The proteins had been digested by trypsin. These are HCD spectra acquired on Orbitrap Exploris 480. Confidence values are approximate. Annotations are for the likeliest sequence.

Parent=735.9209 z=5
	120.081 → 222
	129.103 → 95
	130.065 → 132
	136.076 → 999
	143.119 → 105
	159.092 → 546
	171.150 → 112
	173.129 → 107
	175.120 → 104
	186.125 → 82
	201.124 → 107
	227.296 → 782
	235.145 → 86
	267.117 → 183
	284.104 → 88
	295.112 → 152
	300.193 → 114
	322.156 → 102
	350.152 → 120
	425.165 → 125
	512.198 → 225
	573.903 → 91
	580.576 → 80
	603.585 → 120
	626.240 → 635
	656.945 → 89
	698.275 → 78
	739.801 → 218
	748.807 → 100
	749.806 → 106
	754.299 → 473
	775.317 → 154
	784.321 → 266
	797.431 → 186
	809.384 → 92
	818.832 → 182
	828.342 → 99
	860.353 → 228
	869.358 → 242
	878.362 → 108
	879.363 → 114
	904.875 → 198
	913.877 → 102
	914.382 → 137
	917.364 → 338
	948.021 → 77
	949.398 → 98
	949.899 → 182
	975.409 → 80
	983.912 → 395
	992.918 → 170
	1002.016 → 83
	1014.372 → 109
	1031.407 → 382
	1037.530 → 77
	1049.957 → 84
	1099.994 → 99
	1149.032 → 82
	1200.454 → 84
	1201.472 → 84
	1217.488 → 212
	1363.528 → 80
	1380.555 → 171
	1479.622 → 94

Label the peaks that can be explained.
175.120 -> y1 +R | 425.165 -> y3 +TC(mmts) | 512.198 -> y4 +S | 626.240 -> y5 +N | 754.299 -> y6 +Q | 917.364 -> y7 +Y | 1031.407 -> y8 +N | 1217.488 -> y9 +W | 1380.555 -> y10 +Y | 1479.622 -> y11 +V | 295.112 -> b2 +MY | 698.275 -> b12++ | 748.807 -> b13++ +T | 784.321 -> b14++ +A | 878.362 -> b16++ +ST | 913.877 -> b17++ +A | 949.398 -> b18++ +A | 992.918 -> b19++ +S | 1014.372 -> y8-NH3 | 1200.454 -> y9-NH3 | 1363.528 -> y10-NH3 | 739.801 -> b13-H2O++ | 775.317 -> b14-H2O++ | 818.832 -> b15-H2O++ | 869.358 -> b16-H2O++ | 904.875 -> b17-H2O++ | 983.912 -> b19-H2O++ | 267.117 -> a2 | 173.129 -> int(SI-CO) | 201.124 -> int(SI) | 300.193 -> int(SIV) | 322.156 -> int(YW-CO) | 350.152 -> int(YW) | 120.081 -> F immonium | 136.076 -> Y immonium | 159.092 -> W immonium | 914.382 -> b17++ isotope | 949.899 -> b18++ isotope

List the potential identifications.
* MYFLTAHHC(mmts)GMGTASTAASIVVYWNYQNSTC(mmts)R - very strong